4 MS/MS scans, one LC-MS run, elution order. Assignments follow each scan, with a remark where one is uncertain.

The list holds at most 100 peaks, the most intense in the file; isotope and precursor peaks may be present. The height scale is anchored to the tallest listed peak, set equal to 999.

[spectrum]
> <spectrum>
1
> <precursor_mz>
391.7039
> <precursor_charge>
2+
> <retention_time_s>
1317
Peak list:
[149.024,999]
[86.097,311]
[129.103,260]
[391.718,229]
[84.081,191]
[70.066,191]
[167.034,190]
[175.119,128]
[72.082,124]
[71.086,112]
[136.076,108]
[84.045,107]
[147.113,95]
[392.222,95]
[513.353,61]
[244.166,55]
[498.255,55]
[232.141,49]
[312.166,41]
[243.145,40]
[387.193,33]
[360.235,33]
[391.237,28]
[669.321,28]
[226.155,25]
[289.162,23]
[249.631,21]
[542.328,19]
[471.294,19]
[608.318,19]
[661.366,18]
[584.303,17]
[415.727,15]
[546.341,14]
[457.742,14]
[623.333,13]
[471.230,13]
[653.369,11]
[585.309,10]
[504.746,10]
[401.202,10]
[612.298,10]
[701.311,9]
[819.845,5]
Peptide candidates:
1. LGNPTDR[Label:13C(6)15N(4)] (prob. 65%)
Fragment annotation: 70.07: imm(P) | 86.10: imm(L/I) | 249.63: y4 2+ | 401.20: y3 | 498.26: y4 | 612.30: y5 | 669.32: y6

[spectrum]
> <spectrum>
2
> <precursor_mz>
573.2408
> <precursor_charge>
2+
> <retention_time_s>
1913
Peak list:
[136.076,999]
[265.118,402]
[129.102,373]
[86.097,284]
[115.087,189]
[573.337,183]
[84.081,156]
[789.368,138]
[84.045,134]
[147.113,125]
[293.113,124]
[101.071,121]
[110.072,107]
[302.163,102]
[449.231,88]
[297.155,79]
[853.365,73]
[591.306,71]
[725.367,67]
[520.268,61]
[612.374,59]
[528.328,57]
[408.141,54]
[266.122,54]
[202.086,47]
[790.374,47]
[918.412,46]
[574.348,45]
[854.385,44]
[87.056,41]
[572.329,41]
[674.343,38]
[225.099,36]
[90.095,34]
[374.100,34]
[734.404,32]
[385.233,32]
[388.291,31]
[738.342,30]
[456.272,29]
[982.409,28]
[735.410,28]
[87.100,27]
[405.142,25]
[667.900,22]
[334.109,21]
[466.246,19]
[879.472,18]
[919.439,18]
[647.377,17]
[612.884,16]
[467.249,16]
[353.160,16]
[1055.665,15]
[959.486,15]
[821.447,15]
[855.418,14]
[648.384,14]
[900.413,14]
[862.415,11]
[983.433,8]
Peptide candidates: unknown

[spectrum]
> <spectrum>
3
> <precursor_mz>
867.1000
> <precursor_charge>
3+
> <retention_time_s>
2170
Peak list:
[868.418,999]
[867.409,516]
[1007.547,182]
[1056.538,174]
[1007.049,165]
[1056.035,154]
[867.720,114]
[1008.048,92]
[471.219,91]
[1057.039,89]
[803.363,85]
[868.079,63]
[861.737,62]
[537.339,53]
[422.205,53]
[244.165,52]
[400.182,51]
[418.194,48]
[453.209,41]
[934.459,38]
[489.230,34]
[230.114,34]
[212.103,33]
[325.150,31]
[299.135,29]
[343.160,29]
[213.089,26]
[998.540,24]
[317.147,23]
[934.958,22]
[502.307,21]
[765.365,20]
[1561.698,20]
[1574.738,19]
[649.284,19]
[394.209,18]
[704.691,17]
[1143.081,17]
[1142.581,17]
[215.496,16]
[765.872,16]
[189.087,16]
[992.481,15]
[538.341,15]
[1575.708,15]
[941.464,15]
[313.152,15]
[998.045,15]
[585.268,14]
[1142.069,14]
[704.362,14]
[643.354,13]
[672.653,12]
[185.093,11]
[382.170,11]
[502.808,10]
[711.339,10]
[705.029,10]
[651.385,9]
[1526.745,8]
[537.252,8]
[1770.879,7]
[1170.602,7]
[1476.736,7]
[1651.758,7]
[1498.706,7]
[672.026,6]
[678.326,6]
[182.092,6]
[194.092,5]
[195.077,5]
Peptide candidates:
1. STQTAPSSAPSTGQKS[Phospho]PRVNPPVPK (prob. 85%)
Fragment annotation: 185.09: int(PS) | 189.09: b2 | 212.10: int(NP) | 230.11: int(TQ) | 244.17: y2 | 299.14: b3-H2O | 317.15: b3 | 343.16: int(APSS) | 400.18: b4-H2O | 418.19: b4 | 471.22: b5-H2O | 489.23: b5 | 502.31: y9 2+ | 502.81: y9 2+ isotope | 537.34: y5 | 538.34: y5 isotope | 651.39: y6 | 1007.05: y20-H3PO4 2+ | 1007.55: y20-H3PO4 2+ isotope | 1008.05: y20-H3PO4 2+ 2nd isotope | 1056.04: y20 2+ | 1056.54: y20 2+ isotope | 1057.04: y20 2+ 2nd isotope | 1142.07: y22 2+ | 1170.60: y10 | 1498.71: b16-H3PO4

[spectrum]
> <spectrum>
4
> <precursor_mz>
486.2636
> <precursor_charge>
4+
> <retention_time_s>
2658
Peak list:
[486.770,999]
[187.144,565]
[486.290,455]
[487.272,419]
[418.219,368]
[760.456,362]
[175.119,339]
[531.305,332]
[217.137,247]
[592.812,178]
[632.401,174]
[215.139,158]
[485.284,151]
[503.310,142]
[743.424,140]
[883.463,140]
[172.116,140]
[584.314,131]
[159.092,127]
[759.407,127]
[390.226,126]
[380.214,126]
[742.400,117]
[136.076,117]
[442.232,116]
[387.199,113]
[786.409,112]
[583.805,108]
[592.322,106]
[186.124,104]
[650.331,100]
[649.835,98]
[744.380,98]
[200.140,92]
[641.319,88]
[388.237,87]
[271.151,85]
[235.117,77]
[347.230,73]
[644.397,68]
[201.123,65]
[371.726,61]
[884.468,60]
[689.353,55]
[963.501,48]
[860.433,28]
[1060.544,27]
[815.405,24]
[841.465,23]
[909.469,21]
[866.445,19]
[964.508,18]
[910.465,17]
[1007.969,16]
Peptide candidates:
1. RNFILDQT[Dehydrated]NVSAAAQRR (prob. 85%)
Fragment annotation: 175.12: y1 | 201.12: y5 3+ | 271.15: b2 | 380.21: b6 2+ | 390.23: a3 | 418.22: b3 | 503.31: a4 | 531.31: b4 | 583.81: b10-NH3 2+ | 592.32: b10 2+ | 641.32: y12-NH3 2+ | 644.40: b5 | 649.84: y12 2+ | 650.33: y12 2+ isotope | 742.40: b14 2+ | 759.41: b6 | 841.47: y8-NH3

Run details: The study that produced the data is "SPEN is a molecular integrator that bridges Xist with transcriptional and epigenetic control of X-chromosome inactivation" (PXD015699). Sample species: Mus musculus. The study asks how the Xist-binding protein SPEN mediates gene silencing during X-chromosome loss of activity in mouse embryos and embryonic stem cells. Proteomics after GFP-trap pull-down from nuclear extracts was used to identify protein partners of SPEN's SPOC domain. Sample details: material: nuclear extract; extract: GFP-trap immunoprecipitate. Protein digestion was performed with trypsin. Which instrument and fragmentation? Q Exactive HF-X and HCD.